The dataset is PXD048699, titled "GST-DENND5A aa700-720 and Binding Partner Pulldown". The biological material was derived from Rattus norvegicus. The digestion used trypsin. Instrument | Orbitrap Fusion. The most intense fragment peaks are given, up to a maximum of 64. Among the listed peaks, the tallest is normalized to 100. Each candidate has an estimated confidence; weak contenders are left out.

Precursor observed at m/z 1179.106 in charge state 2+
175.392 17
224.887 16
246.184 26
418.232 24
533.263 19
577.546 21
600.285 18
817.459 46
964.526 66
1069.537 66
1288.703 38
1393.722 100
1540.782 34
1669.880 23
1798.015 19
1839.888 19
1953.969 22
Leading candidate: KFELGLEFPNLPYYIDGDVK (prob. 0.90)
Chemical formula: C113H165N23O32
Share of listed intensity explained: 73%
Bond coverage: 6 of 19
Precursor neutral mass: 2356.197 Da
Ions assigned: [(246.184, "y_2"), (418.232, "y_4"), (533.263, "y_5"), (1069.537, "y_9"), (1393.722, "y_12"), (1540.782, "y_13"), (817.459, "b_7"), (964.526, "b_8"), (1288.703, "b_11")]